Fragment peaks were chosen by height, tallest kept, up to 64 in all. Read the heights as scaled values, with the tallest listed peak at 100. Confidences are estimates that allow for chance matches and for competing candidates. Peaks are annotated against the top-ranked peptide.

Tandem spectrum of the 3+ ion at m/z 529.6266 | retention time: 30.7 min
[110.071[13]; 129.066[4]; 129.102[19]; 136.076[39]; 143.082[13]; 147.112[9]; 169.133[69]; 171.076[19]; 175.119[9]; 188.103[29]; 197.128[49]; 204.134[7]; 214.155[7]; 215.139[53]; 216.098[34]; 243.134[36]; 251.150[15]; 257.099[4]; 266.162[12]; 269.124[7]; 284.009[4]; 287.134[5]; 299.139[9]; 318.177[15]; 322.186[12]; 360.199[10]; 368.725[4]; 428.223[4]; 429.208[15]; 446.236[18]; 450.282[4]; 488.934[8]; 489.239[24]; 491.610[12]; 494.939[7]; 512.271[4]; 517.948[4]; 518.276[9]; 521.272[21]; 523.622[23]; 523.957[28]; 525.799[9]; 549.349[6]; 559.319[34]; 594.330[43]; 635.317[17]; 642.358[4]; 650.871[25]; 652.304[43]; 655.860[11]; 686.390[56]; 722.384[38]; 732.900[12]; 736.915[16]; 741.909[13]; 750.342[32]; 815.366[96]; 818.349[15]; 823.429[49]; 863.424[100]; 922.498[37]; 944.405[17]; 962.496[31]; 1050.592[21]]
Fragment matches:
- y1, 147.112
- y2, 204.134
- y3, 318.177
- y4, 446.236
- y5, 559.319
- y6, 722.384
- y7, 823.429
- y8, 922.498
- y9, 1050.592
- y9++, 525.799
- y10++, 594.330
- y11++, 650.871
- y12++, 686.390
- y13++, 736.915
- y13+++, 491.610
- b2, 216.098
- b3, 287.134
- y1-H2O, 129.102
- y4-H2O, 428.223
- y4-NH3, 429.208
- y11-NH3++, 642.358
- b3-H2O, 269.124
- a2, 188.103
- parent-H2O+++, 523.622
- internal-LH, 251.150
- internal-HK, 266.162
- internal-ALH, 322.186
- internal-ALHK, 450.282
- imm. H, 110.071
- imm. Y, 136.076
- parent-H2O+++ isotope, 523.957
Possible sequences:
1) NTALHKVTYLQNGK (99%)
Mods: none
Chemical formula: C70H115N21O21
Calculated mass: 1585.8576 Da
Neutral mass: 1585.858 Da
Order taken from the database: none

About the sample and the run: The biological source of the sample is Homo sapiens. Proteolytic enzyme: trypsin. Precursor fragmentation: HCD.